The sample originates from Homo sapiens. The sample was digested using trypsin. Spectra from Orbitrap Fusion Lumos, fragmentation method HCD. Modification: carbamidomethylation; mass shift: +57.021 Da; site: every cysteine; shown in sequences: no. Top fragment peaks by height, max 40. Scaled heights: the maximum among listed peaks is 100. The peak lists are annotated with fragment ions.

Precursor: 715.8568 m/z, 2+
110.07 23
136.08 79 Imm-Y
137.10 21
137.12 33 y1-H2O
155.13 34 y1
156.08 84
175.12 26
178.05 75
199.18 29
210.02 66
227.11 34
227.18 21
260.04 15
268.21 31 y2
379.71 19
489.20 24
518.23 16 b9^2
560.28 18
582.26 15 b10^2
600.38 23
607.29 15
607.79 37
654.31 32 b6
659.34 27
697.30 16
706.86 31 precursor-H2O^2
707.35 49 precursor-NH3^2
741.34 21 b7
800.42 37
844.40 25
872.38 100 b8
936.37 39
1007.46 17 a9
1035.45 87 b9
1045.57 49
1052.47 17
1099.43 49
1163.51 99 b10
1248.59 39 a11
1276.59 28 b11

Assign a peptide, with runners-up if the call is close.
SR[+10.0083]AEAESMYQIK[+8.0142]
Assignment confidence: very high

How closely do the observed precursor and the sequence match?
Theoretical m/z 715.8568; mass error 0.0 ppm.

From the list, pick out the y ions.
y1 and y2.